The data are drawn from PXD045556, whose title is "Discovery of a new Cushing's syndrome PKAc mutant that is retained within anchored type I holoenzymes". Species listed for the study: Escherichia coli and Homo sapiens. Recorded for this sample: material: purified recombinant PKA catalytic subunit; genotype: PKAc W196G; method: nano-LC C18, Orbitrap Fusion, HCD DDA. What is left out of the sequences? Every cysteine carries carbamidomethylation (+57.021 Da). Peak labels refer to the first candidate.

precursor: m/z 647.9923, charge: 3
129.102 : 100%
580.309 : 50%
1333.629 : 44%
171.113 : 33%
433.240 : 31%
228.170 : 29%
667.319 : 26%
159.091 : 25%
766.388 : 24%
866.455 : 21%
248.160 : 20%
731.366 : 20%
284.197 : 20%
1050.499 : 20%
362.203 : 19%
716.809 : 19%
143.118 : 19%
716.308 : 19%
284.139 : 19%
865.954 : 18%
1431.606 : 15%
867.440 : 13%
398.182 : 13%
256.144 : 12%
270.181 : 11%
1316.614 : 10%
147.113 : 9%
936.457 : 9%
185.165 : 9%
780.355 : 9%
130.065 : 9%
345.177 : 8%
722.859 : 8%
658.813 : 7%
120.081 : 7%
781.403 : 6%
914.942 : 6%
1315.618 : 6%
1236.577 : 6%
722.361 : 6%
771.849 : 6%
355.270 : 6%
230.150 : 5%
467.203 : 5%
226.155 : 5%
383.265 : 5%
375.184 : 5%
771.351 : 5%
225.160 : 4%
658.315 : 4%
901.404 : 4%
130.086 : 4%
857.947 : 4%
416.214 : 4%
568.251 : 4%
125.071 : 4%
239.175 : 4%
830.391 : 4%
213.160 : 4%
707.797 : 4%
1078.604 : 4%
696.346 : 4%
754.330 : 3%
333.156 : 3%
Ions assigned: 120.081 is immonium F, 129.102 is y1-H2O, 130.086 is y1-NH3, 143.118 is a2, 147.113 is y1, 159.091 is immonium W, 171.113 is b2, 185.165 is int. IV-CO, 213.160 is int. IV, 226.155 is int. KP, 228.170 is int. VK, 230.150 is y2-H2O, 248.160 is y2, 256.144 is int. PW-CO, 270.181 is int. GIV, 284.139 is int. PW, 284.197 is b3, 333.156 is int. FAN, 345.177 is y3-NH3, 355.270 is a4, 362.203 is y3, 375.184 is y6-NH3^2, 383.265 is b4, 398.182 is int. PWN, 416.214 is y4-NH3, 433.240 is y4, 580.309 is y5, 667.319 is y11-H3PO4^2, 707.797 is y11-NH3^2, 716.308 is y11^2, 716.809 is y11^2 M+1, 731.366 is y12-H3PO4^2, 766.388 is y6, 771.351 is y12-H2O^2, 771.849 is y12-NH3^2, 780.355 is y12^2, 865.954 is y15-H3PO4^2, 866.455 is y15-H3PO4^2 M+1, 867.440 is y7, 914.942 is y15^2, 936.457 is y8-H3PO4, 1050.499 is y9-H3PO4, 1078.604 is b10-H3PO4, 1236.577 is y10-H3PO4, 1333.629 is y11-H3PO4, 1431.606 is y11
Top hit: LGIVKPWNS(+79.97)TWFANTK
Conf.: confident, 98%
Competing matches: none
Modified residues: phosphorylation on S9; Calculated mass: 1940.9550 Da; Cleavages seen: 12 of 15; Observed mass: 1940.955 Da